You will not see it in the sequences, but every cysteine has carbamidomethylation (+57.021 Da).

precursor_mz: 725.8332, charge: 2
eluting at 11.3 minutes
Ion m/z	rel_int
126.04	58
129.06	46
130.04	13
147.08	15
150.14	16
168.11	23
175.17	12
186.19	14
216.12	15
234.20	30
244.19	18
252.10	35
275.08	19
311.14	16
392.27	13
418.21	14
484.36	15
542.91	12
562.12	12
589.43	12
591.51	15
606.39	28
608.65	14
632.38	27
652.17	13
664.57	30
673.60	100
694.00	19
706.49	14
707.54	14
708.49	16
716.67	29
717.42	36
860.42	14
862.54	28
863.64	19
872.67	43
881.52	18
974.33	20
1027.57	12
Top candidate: KGCGDNIDAQSASK
Conf.: secure, 99%
PTMs: only the fixed ones
Monoisotopic mass: 1449.6518 Da
Error: +0.0 ppm
Share of listed intensity explained: 23%
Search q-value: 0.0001
Precursor neutral mass: 1449.652 Da
Peaks accounted for: 129.06 -> y1-H2O, 234.20 -> y2, 632.38 -> b6, 168.11 -> b2-H2O, 591.51 -> y6, 147.08 -> y1, 706.49 -> y7, 186.19 -> b2, 860.42 -> b8, 392.27 -> y4

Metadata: This one is from Exaiptasia diaphana. Conditions of this sample: material: host tissue fraction (symbionts removed). The digesting enzyme was trypsin. Spectra from Orbitrap Fusion Lumos, fragmentation method HCD. The fragment scans are low resolution (about ±0.5 m/z).